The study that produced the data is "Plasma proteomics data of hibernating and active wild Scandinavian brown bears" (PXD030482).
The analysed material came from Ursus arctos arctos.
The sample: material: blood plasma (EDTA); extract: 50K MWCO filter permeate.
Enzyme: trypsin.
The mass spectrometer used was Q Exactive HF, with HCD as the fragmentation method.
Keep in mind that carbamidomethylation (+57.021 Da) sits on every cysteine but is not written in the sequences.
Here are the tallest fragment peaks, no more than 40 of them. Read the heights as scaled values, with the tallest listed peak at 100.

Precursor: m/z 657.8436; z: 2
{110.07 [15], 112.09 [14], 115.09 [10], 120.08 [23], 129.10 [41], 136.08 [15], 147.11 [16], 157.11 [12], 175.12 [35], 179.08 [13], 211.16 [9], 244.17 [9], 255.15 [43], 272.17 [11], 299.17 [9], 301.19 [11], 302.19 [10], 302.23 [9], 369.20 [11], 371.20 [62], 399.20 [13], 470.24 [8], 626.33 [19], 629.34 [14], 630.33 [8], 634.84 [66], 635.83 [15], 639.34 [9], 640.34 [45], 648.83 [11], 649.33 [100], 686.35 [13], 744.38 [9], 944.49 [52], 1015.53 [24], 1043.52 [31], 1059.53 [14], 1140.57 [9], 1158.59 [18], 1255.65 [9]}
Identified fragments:
immonium R-NH3: 112.09
immonium Y: 136.08
y1-H2O: 157.11
y1: 175.12
y2-NH3: 255.15
y2: 272.17
b3: 371.20
y5: 629.34
p-H2O 2+: 648.83
p-NH3 2+: 649.33
b6: 686.35
y6: 744.38
y8: 944.49
a9: 1015.53
b9: 1043.52
y9: 1059.53
b10: 1140.57
y10: 1158.59
Matches:
#1 RVDTVS(+27.99)PPYPR, probability 0.80
#2 RVDT(+27.99)VSPPYPR, probability 0.05
The doubt is over which residue is modified.
Protein match: Vitronectin (VTN, A0A384CFD0)